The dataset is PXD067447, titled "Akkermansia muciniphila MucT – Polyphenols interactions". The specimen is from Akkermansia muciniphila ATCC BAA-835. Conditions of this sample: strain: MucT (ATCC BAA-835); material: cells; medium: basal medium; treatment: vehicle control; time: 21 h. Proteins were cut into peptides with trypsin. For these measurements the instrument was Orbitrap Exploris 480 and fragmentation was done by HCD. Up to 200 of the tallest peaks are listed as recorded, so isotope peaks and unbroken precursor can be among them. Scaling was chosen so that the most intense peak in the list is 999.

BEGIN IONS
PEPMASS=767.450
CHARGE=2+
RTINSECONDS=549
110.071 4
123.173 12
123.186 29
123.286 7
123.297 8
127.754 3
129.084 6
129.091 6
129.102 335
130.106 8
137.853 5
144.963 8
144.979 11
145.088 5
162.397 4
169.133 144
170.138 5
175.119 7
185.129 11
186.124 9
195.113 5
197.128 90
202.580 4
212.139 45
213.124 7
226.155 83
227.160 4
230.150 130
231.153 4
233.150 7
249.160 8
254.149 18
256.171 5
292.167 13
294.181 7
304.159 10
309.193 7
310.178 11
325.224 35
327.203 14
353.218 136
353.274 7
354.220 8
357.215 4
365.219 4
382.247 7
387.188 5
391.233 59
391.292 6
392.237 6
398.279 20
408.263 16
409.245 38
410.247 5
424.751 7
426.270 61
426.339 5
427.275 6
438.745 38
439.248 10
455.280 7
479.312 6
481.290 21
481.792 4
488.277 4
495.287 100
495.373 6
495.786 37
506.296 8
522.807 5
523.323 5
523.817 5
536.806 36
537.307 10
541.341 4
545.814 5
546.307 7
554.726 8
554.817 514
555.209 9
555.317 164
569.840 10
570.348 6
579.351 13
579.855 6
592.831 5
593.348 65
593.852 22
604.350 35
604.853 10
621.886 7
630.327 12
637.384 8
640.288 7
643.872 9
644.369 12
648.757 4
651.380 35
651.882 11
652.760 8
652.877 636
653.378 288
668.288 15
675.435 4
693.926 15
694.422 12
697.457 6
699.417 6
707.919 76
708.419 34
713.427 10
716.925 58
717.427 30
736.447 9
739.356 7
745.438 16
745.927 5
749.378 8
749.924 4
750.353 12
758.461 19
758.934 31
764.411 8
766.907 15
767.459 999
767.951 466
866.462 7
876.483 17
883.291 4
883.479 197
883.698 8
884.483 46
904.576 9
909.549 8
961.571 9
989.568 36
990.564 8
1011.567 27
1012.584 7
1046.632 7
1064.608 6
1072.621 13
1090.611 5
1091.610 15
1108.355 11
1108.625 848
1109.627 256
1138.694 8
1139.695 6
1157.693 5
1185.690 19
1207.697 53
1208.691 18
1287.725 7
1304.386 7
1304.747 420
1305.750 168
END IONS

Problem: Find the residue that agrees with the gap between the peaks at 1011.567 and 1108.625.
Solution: The gap amounts to 97.058; the matching residue is proline (P) at residue mass 97.053.

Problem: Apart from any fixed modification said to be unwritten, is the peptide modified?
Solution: No, there is none to report.

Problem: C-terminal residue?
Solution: T (threonine).

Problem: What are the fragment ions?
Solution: {"110.071": "imm H", "169.133": "int(PV-CO)", "170.138": "int(PV-CO) iso1", "197.128": "int(PV)", "212.139": "b2-H2O", "213.124": "b2-NH3", "226.155": "int(KP)", "227.160": "int(KP) iso1", "230.150": "b2", "231.153": "b2 iso1", "233.150": "y2", "294.181": "int(PVP)", "309.193": "b3-H2O", "310.178": "b3-NH3", "325.224": "int(KPV)", "327.203": "b3", "398.279": "a4", "408.263": "b4-H2O", "409.245": "b4-NH3", "410.247": "b4-NH3 iso1", "426.270": "b4", "427.275": "b4 iso1", "479.312": "int(PKPR)", "523.323": "b5", "545.814": "y9-H2O²⁺", "546.307": "y9-NH3²⁺", "554.817": "y9²⁺", "555.317": "y9²⁺ iso1", "569.840": "b10²⁺", "604.350": "y10²⁺", "604.853": "y10²⁺ iso1", "630.327": "y5", "643.872": "y11-H2O²⁺", "644.369": "y11-NH3²⁺", "651.380": "b11²⁺", "651.882": "b11²⁺ iso1", "652.877": "y11²⁺", "653.378": "y11²⁺ iso1", "675.435": "int(PVPKPR)", "707.919": "b12²⁺", "708.419": "b12²⁺ iso1", "716.925": "y12²⁺", "717.427": "y12²⁺ iso1", "758.934": "prec-NH3²⁺", "883.479": "y7", "884.483": "y7 iso1", "904.576": "b8", "1011.567": "y8", "1090.611": "y9-H2O", "1108.625": "y9", "1109.627": "y9 iso1", "1138.694": "b10", "1139.695": "b10 iso1", "1207.697": "y10", "1208.691": "y10 iso1", "1287.725": "y11-NH3", "1304.747": "y11", "1305.750": "y11 iso1"}

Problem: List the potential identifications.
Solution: TKPVPKPRPHYIT
Match confidence: very strong, 99%

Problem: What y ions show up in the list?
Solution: y2, y5, y7, y8, y9, y10, y11 and y12.

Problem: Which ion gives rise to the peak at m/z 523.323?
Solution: At m/z 523.323: b5, corresponding to the first 5 residues (TKPVP), charge 1+.

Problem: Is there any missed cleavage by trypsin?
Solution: No site was missed.

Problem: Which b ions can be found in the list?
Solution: b2, b3, b4, b5, b8, b10, b11 and b12.